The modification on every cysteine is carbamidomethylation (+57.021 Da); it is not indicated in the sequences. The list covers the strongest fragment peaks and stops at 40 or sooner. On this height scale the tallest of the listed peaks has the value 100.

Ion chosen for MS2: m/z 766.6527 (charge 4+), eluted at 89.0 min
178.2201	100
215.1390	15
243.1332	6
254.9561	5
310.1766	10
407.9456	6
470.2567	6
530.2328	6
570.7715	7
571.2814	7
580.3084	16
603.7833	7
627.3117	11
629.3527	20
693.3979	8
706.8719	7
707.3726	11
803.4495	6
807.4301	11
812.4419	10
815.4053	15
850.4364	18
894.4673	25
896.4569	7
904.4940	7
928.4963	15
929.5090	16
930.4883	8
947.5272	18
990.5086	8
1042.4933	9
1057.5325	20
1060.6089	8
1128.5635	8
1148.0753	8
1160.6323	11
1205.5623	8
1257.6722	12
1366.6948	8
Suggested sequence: SAHFSTLAIK(+114.04)QNPLLAEAYSNLGNVYK, 0.90
Molecular formula: C138H215N37O42; Monoisotopic mass: 3062.5825 Da; Bond coverage: 12 of 26; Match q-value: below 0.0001; From protein: UDP-N-acetylglucosamine--peptide N-acetylglucosaminyltransferase 110 kDa subunit (OGT, O15294); Position in protein: 74-100; Neutral mass: 3062.582 Da
Matched peaks:
310.1766: y2
530.2328: b5
580.3084: y5
693.3979: y6
706.8719: b12(2+)
707.3726: b12(2+) M+1
807.4301: y7
815.4053: b8
894.4673: y8
928.4963: b9
1057.5325: y9
1128.5635: y10
1160.6323: y20(2+)

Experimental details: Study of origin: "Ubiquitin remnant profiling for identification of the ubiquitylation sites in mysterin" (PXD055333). The material is from Homo sapiens. The protease here was trypsin. How were the spectra acquired? On Orbitrap Fusion Lumos, using HCD.